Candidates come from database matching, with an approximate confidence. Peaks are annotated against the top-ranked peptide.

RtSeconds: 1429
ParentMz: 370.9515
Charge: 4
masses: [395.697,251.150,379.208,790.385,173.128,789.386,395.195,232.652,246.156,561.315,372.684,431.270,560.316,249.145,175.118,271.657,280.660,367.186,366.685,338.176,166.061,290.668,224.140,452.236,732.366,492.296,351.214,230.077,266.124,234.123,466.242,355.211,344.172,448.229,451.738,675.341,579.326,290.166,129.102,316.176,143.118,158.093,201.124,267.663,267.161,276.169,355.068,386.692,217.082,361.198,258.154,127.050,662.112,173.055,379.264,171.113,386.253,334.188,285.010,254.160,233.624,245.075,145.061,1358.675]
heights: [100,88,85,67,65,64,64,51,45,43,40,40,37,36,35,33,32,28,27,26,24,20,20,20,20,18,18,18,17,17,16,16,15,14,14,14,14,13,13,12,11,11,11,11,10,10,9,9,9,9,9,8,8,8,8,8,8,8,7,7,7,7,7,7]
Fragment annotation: 175.118 -> y1 | 246.156 -> y2 | 431.270 -> y3 | 560.316 -> y4 | 280.660 -> y4²⁺ | 675.341 -> y5 | 338.176 -> y5²⁺ | 732.366 -> y6 | 366.685 -> y6²⁺ | 789.386 -> y7 | 395.195 -> y7²⁺ | 451.738 -> y8²⁺ | 251.150 -> b2 | 379.208 -> b3 | 492.296 -> b4 | 579.326 -> b5 | 290.166 -> b5²⁺ | 158.093 -> y1-NH3 | 271.657 -> y4-H2O²⁺ | 361.198 -> b3-H2O | 561.315 -> b5-H2O | 452.236 -> b9-H2O²⁺ | 351.214 -> a3 | 143.118 -> int. LG-CO | 145.061 -> int. GD-CO | 171.113 -> int. LG | 173.055 -> int. GD | 173.128 -> int. IS-CO | 201.124 -> int. IS | 217.082 -> int. DE-CO | 230.077 -> int. GGD | 245.075 -> int. DE | 266.124 -> int. HQ | 466.242 -> int. HQIS
Sequence: IHQISLGGDEK[Carbamidomethyl]AR
Estimated probability: 90%
Modified residues: carbamidomethylation on K11
Mass error: -1.7 ppm
Cleavages seen: 11 of 12
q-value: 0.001
From protein: Propionyl CoA carboxylase beta subunit (lpg1827, Q5ZUH1)
Protein positions: 33-45
Neutral mass: 1479.777 Da
Residues the ladder does not order: I1-H2

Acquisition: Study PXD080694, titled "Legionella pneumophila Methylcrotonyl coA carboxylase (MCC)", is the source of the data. Organisms in this study: Legionella pneumophila subsp. pneumophila and Legionella pneumophila subsp. pneumophila str. Philadelphia 1. The sample: strain: Philadelphia 1 (ATCC 33152); extract: StrepXT affinity purification, SDS-PAGE gel band. The proteins had been digested by trypsin. The mass spectrometer used for acquisition was Orbitrap Exploris 240.